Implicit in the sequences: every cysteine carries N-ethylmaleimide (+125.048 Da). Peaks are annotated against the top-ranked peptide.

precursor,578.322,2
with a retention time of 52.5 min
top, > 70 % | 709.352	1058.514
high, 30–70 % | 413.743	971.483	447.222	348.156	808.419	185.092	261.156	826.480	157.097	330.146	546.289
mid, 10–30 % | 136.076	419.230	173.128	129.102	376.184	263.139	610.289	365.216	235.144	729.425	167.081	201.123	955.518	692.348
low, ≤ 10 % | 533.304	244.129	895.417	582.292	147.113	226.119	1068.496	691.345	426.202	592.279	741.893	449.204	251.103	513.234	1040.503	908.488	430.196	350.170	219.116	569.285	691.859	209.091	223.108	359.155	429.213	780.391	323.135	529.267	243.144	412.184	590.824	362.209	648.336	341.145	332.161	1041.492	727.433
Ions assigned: {"a2": 173.128, "b2": 201.123, "y7++": 365.216, "y8++": 413.743, "y5": 533.304, "y7": 729.425, "y8": 826.480, "y9": 955.518}
Candidate: SIEPPVSLASR
Confidence in the match: probable, 90%
Modifications: none
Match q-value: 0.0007

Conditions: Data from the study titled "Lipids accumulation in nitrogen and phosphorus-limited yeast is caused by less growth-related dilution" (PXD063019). Species listed for the study: Yarrowia lipolytica and Rhodotorula toruloides. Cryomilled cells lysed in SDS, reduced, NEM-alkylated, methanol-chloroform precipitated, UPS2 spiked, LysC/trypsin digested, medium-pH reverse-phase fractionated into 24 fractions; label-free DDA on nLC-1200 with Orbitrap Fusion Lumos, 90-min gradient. Recorded for this sample: strain: IFO0880; material: cells; method: label-free data-dependent acquisition, Orbitrap Fusion Lumos. The peptides come from proteins digested with trypsin. MS/MS fragmentation: HCD.